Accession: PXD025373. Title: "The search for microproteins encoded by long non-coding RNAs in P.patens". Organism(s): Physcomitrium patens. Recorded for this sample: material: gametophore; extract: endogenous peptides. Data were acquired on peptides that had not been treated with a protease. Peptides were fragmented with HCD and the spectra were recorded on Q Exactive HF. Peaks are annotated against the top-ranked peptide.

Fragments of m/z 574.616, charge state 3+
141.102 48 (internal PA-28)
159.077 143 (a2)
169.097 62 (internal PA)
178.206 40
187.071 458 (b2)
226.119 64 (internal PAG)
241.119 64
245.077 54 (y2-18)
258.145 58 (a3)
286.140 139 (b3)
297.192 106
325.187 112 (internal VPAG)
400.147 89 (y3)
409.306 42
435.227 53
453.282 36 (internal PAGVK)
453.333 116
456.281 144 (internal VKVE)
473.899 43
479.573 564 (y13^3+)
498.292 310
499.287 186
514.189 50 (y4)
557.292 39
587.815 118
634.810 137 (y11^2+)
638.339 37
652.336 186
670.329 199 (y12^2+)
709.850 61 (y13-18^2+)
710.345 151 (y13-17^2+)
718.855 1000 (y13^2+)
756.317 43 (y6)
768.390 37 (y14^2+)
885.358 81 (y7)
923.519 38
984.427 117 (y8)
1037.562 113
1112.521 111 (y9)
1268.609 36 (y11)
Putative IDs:
#1 DAVPAGVKVEELNHED	secure
Mods: none; Molecular formula: C73H116N20O28; Calculated mass: 1720.8268 Da; Protein match: Plastocyanin (LOC112295042, A9RDX6); Location: 113-128; Taxon: Physcomitrium patens